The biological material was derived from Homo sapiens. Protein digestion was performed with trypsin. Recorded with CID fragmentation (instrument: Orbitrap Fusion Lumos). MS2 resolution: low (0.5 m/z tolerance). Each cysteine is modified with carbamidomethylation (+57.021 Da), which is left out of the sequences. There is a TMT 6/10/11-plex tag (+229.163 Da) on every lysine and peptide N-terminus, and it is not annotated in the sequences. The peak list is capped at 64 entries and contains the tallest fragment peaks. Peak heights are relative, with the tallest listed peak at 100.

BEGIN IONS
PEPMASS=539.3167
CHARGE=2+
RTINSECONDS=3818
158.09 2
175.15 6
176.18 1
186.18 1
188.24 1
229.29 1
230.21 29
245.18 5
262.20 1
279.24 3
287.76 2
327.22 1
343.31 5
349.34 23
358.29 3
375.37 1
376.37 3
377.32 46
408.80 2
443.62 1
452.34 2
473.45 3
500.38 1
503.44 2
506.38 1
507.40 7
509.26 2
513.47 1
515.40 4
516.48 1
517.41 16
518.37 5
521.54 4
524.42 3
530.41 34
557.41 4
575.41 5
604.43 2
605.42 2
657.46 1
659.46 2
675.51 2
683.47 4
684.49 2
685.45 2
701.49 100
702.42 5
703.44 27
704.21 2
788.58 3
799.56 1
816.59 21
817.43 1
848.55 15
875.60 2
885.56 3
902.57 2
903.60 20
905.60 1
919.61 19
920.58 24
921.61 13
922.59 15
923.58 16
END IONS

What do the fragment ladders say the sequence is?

The precursor's neutral mass is 1076.619 Da, given m/z 539.3167 and charge 2+.

Reading from the N-terminal end, the b series starts at a proton (1.007):
b1 377.32: +376.31 = F with the terminal +229.16
b3 575.41: +198.09 = possibly P + T, or V + V
b4 703.44: +128.03 = Q
b5 816.59: +113.15 = L/I
b6 903.60: +87.01 = S
What is left from the last b ion to MH+ less water: 156.02 = R

What the steps support is F[198.09]QLSR; they leave the rest open. Any L could be I.

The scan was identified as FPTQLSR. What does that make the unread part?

198.09 = PT (calculated 198.100)
The peptide's calculated mass is 1076.618 Da.

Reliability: 0.99
Assigned peaks:
175.15	y_1
245.18	y_2-NH3
349.34	a_1
358.29	y_3-NH3
377.32	b_1
530.41	p-H2O^2+
557.41	b_3-H2O
575.41	b_3
683.47	y_6-H2O
701.49	y_6
702.42	y_6 isotope
703.44	b_4
788.58	a_5
816.59	b_5
817.43	b_5 isotope
875.60	a_6
885.56	b_6-H2O
903.60	b_6